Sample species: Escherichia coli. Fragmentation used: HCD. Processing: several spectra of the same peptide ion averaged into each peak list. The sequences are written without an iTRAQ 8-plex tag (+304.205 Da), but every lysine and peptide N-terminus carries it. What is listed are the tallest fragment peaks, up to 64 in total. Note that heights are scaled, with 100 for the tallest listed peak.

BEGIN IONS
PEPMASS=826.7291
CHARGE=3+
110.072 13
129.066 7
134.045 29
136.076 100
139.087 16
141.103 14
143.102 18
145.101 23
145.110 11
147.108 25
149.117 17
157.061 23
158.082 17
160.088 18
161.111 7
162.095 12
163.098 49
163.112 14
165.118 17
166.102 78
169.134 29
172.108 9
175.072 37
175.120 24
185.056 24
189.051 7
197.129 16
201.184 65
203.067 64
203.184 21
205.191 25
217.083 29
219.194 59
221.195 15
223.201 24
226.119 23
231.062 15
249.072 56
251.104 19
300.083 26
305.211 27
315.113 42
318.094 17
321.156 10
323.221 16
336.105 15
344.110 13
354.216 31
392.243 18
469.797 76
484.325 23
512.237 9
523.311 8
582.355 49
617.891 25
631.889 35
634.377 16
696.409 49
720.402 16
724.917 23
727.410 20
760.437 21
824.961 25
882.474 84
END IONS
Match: SGGKPQVEGAEDYTDSDD [99%]
PTMs: only the fixed ones
Monoisotopic mass: 2477.1655 Da
Bond coverage: 12 of 17
Species: Escherichia coli
Stretches of unproven order: G2-K4, P5-Q6, Y13-D15
Peak annotations: 136.076 -> imm. Y, 882.474 -> b12^2+, 469.797 -> b4^2+, 249.072 -> y2, 582.355 -> b6^2+, 696.409 -> b8^2+, 631.889 -> b7^2+, 134.045 -> y1, 305.211 -> intact tag, 824.961 -> b11^2+, 724.917 -> b9^2+, 760.437 -> b10^2+, 392.243 -> b1, 318.094 -> y3-H2O, 336.105 -> y3, 231.062 -> y2-H2O